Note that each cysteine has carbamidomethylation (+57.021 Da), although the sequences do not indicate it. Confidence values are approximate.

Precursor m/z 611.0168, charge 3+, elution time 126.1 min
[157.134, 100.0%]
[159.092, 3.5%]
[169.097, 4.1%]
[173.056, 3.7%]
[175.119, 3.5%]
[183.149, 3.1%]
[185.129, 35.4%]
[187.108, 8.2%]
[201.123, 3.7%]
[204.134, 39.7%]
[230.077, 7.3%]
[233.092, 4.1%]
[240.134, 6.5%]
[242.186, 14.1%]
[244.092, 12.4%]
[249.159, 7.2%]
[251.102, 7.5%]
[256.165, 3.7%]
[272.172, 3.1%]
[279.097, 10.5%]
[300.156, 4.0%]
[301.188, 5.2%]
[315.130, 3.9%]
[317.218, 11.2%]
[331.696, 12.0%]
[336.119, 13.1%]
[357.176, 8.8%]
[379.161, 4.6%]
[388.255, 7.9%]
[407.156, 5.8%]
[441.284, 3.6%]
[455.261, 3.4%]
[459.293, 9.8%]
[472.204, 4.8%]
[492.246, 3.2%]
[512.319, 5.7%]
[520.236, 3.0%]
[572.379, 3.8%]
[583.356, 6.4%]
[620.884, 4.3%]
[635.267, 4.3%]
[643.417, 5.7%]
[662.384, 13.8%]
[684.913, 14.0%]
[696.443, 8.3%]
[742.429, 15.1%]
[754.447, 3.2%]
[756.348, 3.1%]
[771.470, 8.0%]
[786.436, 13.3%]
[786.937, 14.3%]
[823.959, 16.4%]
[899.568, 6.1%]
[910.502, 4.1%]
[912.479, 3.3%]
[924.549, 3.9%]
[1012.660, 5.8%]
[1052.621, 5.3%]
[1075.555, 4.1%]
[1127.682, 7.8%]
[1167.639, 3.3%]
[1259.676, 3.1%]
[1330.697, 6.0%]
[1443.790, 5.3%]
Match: ALYDGALDLKQALAALKG
Estimated confidence: 99%
Not ruled out: none
PTMs: none
Molecular formula: C83H139N21O25
Calculated mass: 1830.0251 Da
Precursor mass error: +1.9 ppm
Explained intensity: 69%
Bonds covered: 15 of 17
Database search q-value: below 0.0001
Protein: 1-(5-phosphoribosyl)-5-[(5-phosphoribosylamino)methylideneamino] imidazole-4-carboxamide isomerase 1 (hisA1, Q5LU97)
Location: 223-240
Protein's organism: Ruegeria pomeroyi
Order not shown by the fragments: A1-L2, K17-G18
Identified fragments:
[157.134, 100.0%] [a2]
[159.092, 3.5%] [none]
[169.097, 4.1%] [none]
[173.056, 3.7%] [internal-DG]
[175.119, 3.5%] [none]
[183.149, 3.1%] [none]
[185.129, 35.4%] [b2]
[187.108, 8.2%] [y2-NH3]
[201.123, 3.7%] [none]
[204.134, 39.7%] [y2]
[230.077, 7.3%] [none]
[233.092, 4.1%] [none]
[240.134, 6.5%] [none]
[242.186, 14.1%] [internal-LK]
[244.092, 12.4%] [internal-DGA]
[249.159, 7.2%] [none]
[251.102, 7.5%] [internal-YD-CO]
[256.165, 3.7%] [internal-ALA]
[272.172, 3.1%] [none]
[279.097, 10.5%] [internal-YD]
[300.156, 4.0%] [internal-ALD]
[301.188, 5.2%] [none]
[315.130, 3.9%] [none]
[317.218, 11.2%] [y3]
[331.696, 12.0%] [none]
[336.119, 13.1%] [internal-YDG]
[357.176, 8.8%] [internal-DGAL]
[379.161, 4.6%] [none]
[388.255, 7.9%] [y4]
[407.156, 5.8%] [internal-YDGA]
[441.284, 3.6%] [internal-LKQA]
[455.261, 3.4%] [none]
[459.293, 9.8%] [y5]
[472.204, 4.8%] [none]
[492.246, 3.2%] [a5]
[512.319, 5.7%] [none]
[520.236, 3.0%] [b5]
[572.379, 3.8%] [y6]
[583.356, 6.4%] [none]
[620.884, 4.3%] [y12^2+]
[635.267, 4.3%] [none]
[643.417, 5.7%] [y7]
[662.384, 13.8%] [none]
[684.913, 14.0%] [y14^2+]
[696.443, 8.3%] [none]
[742.429, 15.1%] [y15^2+]
[754.447, 3.2%] [y8-NH3]
[756.348, 3.1%] [none]
[771.470, 8.0%] [y8]
[786.436, 13.3%] [none]
[786.937, 14.3%] [none]
[823.959, 16.4%] [y16^2+]
[899.568, 6.1%] [y9]
[910.502, 4.1%] [none]
[912.479, 3.3%] [none]
[924.549, 3.9%] [none]
[1012.660, 5.8%] [y10]
[1052.621, 5.3%] [none]
[1075.555, 4.1%] [none]
[1127.682, 7.8%] [y11]
[1167.639, 3.3%] [none]
[1259.676, 3.1%] [b12]
[1330.697, 6.0%] [none]
[1443.790, 5.3%] [b14]

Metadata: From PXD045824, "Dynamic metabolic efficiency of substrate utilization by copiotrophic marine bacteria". Species in the dataset: Alteromonas macleodii and Ruegeria pomeroyi DSS-3. Sample conditions: strain: DSS-3; material: cells; medium: acetate. Proteolysis was carried out with trypsin. Recorded on Orbitrap Fusion.